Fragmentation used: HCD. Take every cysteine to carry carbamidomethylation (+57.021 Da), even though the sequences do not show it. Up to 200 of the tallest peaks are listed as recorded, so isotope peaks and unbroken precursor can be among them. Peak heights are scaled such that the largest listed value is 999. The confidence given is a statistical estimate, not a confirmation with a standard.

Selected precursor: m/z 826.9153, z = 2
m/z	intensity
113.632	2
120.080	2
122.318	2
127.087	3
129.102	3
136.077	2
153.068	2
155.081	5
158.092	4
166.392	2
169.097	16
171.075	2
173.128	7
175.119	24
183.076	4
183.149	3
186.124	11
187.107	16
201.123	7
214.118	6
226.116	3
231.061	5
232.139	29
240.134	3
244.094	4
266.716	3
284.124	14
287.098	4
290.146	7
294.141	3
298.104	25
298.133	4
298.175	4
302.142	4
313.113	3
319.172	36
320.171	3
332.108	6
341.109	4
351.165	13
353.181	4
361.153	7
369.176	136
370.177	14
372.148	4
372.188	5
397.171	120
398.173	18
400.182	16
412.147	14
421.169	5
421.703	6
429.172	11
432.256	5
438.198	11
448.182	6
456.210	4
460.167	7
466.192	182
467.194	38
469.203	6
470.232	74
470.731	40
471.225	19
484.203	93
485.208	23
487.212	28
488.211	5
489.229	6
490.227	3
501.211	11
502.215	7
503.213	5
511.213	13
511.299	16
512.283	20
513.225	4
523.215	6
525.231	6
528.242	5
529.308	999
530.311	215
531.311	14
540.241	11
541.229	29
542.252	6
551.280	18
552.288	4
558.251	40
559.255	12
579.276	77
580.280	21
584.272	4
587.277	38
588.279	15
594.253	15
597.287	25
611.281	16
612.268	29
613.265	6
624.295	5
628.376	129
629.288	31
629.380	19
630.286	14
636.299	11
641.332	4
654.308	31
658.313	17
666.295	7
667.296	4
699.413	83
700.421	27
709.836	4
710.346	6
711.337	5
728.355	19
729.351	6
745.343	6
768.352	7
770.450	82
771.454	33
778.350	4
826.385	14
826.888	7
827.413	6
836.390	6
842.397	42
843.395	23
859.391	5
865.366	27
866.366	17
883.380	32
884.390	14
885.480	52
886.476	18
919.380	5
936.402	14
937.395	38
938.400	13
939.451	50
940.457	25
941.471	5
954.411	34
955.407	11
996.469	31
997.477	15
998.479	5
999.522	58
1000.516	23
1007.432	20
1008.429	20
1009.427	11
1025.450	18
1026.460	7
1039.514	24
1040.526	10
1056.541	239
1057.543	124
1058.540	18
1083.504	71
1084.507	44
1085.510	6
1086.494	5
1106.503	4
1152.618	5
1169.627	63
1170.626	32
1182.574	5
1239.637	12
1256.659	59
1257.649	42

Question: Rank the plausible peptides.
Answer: [-17.0265]-QADVSLGNDAAVPLSGR
Match confidence: very strong, 99%

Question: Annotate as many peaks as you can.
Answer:
155.081,a2
158.092,y1-NH3
169.097,int. VS-H2O
173.128,int. SL-CO
175.119,y1
183.076,b2
187.107,int. VS
201.123,int. SL
232.139,y2
287.098,int. GND
298.104,b3
298.175,int. PLS
302.142,y3-NH3
319.172,y3
369.176,a4
370.177,a4+i
372.148,int. NDAA
372.188,int. SLGN
397.171,b4
398.173,b4+i
400.182,int. LGND
432.256,y4
456.210,a5
466.192,b5-H2O
467.194,b5-H2O+i
484.203,b5
485.208,b5+i
511.299,y5-H2O
512.283,y5-NH3
529.308,y5
530.311,y5+i
531.311,y5+2i
579.276,b6-H2O
580.280,b6-H2O+i
597.287,b6
628.376,y6
629.380,y6+i
636.299,b7-H2O
654.308,b7
699.413,y7
700.421,y7+i
768.352,b8
770.450,y8
771.454,y8+i
865.366,b9-H2O
866.366,b9-H2O+i
883.380,b9
884.390,b9+i
885.480,y9
886.476,y9+i
936.402,b10-H2O
937.395,b10-NH3
938.400,b10-NH3+i
954.411,b10
955.407,b10+i
999.522,y10
1007.432,b11-H2O
1008.429,b11-H2O+i
1009.427,b11-H2O+2i
1025.450,b11
1026.460,b11+i
1039.514,y11-NH3
1040.526,y11-NH3+i
1056.541,y11
1057.543,y11+i
1058.540,y11+2i
1106.503,b12-H2O
1169.627,y12
1170.626,y12+i
1239.637,y13-NH3
1256.659,y13